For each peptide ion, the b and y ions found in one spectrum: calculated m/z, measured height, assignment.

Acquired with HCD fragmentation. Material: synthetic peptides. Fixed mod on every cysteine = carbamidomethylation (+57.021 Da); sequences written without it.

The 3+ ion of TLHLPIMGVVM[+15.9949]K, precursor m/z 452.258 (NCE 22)
147.113: 51 y1
215.139: 67 b2
246.646: 45 y4++
275.157: 48 y5++
281.671: 137 b5++
294.148: 52 y2
338.213: 129 b6++
340.677: 264 y6++
352.198: 68 b3
393.217: 244 y3
403.733: 69 b7++
432.244: 31 b8++
465.282: 240 b4
492.285: 106 y4
549.307: 999 y5
562.335: 255 b5
675.419: 790 b6
680.347: 581 y6
806.459: 64 b7
863.481: 77 b8

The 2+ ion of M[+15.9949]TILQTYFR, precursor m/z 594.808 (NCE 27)
175.119: 63 y1
249.090: 389 b2
322.187: 70 y2
357.682: 11 y5++
362.174: 360 b3
414.224: 36 y6++
470.766: 12 y7++
475.258: 76 b4
485.251: 137 y3
586.298: 581 y4
603.317: 22 b5
704.365: 14 b6
714.357: 560 y5
827.441: 999 y6
940.525: 424 y7
1041.573: 94 y8

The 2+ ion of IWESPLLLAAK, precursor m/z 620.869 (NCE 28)
147.113: 174 y1
300.171: 502 b2
402.271: 44 y4
429.213: 122 b3
564.327: 75 y10++
725.492: 295 y7
812.524: 441 y8
941.567: 999 y9
1127.646: 175 y10

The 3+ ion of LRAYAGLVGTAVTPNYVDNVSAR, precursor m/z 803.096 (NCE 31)
175.119: 66 y1
246.156: 30 y2
333.188: 89 y3
341.230: 18 b3
373.221: 95 b7++
422.756: 112 b8++
432.257: 31 y4
451.266: 54 b9++
501.790: 96 b10++
504.293: 21 b4
537.309: 46 b11++
546.299: 233 y5
567.781: 453 y10++
575.330: 22 b5
586.843: 18 b12++
618.304: 172 y11++
632.352: 74 b6
637.367: 119 b13++
661.326: 255 y6
745.436: 392 b7
760.395: 256 y7
844.504: 220 b8
901.525: 126 b9
923.458: 173 y8
1002.573: 87 b10
1037.501: 111 y9
1073.610: 320 b11
1081.566: 20 b21++
1134.554: 999 y10
1172.679: 132 b12
1235.601: 314 y11
1273.726: 170 b13
1334.670: 130 y12
1405.707: 29 y13

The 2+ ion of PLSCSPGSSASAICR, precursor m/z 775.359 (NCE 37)
175.119: 99 y1
211.144: 303 b2
298.176: 214 b3
335.150: 68 y2
448.234: 25 y3
458.207: 42 b4
503.243: 68 y10++
519.271: 44 y4
545.239: 27 b5
546.759: 6 y11++
606.303: 71 y5
677.340: 83 y6
764.372: 107 y7
851.404: 100 y8
908.425: 199 y9
1005.478: 999 y10
1092.510: 332 y11
1252.541: 159 y12
1339.573: 424 y13
1452.657: 70 y14

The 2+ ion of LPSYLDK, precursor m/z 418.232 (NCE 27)
147.113: 58 y1
211.144: 51 b2
262.140: 61 y2
298.176: 7 b3
313.163: 2 y5++
361.690: 999 y6++
375.224: 58 y3
461.239: 33 b4
538.287: 77 y4
574.324: 3 b5
625.319: 329 y5
689.350: 9 b6
722.372: 493 y6

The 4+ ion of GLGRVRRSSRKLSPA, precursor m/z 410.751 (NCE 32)
171.113: 58 b2
187.108: 895 y2
274.140: 65 y3
320.206: 49 b6++
375.895: 143 b10+++
379.730: 332 y7++
384.235: 999 b4
398.257: 76 b7++
418.594: 215 b11+++
456.288: 265 b12+++
471.623: 125 y12+++
485.289: 799 b9++
485.299: 799 b13+++
490.631: 184 y13+++